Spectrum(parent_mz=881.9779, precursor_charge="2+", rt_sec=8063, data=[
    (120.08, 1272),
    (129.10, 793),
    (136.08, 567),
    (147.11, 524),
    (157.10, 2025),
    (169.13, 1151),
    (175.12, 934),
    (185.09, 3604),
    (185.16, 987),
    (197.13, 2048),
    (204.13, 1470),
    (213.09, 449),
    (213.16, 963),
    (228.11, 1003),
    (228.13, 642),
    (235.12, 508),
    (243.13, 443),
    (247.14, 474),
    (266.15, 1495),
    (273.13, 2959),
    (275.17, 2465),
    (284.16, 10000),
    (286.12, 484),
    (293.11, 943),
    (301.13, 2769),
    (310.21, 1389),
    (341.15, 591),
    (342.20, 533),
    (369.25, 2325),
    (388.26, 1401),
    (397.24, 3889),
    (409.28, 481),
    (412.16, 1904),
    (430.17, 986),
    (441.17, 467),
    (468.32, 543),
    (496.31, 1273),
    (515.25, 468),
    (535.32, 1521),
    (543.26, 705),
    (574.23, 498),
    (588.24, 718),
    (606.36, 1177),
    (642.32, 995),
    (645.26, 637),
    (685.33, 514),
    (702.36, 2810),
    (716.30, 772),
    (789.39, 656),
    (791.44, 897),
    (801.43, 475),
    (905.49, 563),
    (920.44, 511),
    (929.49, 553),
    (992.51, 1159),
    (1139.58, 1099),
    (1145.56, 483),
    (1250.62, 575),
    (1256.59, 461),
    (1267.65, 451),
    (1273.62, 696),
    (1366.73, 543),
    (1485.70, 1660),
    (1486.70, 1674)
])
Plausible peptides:
#1 SPVIVQFSNGGAAFIAGK: near certain, 99%
PTMs: none
Precursor error: -0.1 ppm
Intensity explained: 60%
Bond coverage: 14 of 17
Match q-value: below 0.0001
Identified fragments: 284.16 is b3+, 397.24 is b4+, 185.09 is b2+, 275.17 is y3+, 369.25 is a4+, 197.13 is int PV, 157.10 is a2+, 535.32 is y5+, 266.15 is b3-H2O+, 204.13 is y2+, 388.26 is y4+, 310.21 is int PVI, 496.31 is b5+, 120.08 is imm. F, 606.36 is y6+, 992.51 is y11+, 169.13 is int PV-CO, 1139.58 is y12+, 185.16 is int VI-CO, 213.16 is int VI, 791.44 is y9+, 129.10 is y1-H2O+, 228.13 is int VQ, 1250.62 is y13-NH3+, 905.49 is y10+, 468.32 is a5+, 147.11 is y1+, 409.28 is int PVIV, 1267.65 is y13+
Probable second peptide in the scan: HYEIVFMVHPDQSEQVPGMIER/3 at m/z 881.09, with 175.12 is y1+, 301.13 is b2+, 430.17 is b3+, 543.26 is b4+, 642.32 is b5+, 702.36 is y6+, 789.39 is b6+, 801.43 is y7+, 920.44 is b7+, 929.49 is y8+, 1145.56 is y10+, 1273.62 is y11+, 1485.70 is y13+

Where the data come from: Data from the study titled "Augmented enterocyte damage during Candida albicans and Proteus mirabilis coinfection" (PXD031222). Species in the dataset: Candida albicans and Proteus mirabilis HI4320. Recorded for this sample: strain: HI4320; medium: KBM cell culture medium; treatment: none (unconditioned medium); time: 5 h. The peptides result from digestion with trypsin. Mass spectrometer used: Q Exactive HF.